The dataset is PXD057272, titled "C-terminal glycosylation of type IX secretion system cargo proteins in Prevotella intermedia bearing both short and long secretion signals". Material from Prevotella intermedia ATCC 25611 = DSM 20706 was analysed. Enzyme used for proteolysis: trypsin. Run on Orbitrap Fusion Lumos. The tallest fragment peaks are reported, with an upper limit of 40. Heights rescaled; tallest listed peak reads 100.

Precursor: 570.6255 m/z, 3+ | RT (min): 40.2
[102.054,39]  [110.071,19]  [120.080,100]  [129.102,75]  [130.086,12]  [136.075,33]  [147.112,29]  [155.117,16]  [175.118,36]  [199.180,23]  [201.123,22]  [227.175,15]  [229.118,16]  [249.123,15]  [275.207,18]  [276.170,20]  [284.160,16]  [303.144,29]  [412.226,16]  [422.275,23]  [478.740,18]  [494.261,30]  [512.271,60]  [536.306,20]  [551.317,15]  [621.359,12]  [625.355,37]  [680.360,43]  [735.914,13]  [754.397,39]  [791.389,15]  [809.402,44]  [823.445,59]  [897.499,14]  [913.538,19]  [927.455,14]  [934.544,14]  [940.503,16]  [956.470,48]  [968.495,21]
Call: [Delta:H(2)C(2)]-EKLDIEFEEEFKK - 0.90
Calculated monoisotopic mass: 1708.8560 Da; Precursor mass error: -0.8 ppm; Matched intensity: 64%; Backbone bonds with an ion: 10 of 12; Residues the ladder does not order: E1-K2, L3-D4
Fragment matches:
- 147.112: y1
- 275.207: y2
- 422.275: y3
- 551.317: y4
- 680.360: y5
- 809.402: y6
- 956.470: y7
- 478.740: y7++
- 284.160: b2
- 512.271: b4
- 625.355: b5
- 754.397: b6
- 129.102: y1-H2O
- 130.086: y1-NH3
- 791.389: y6-H2O
- 494.261: b4-H2O
- 201.123: internal LD-CO
- 229.118: internal LD
- 276.170: internal FK
- 102.054: imm. E
- 120.080: imm. F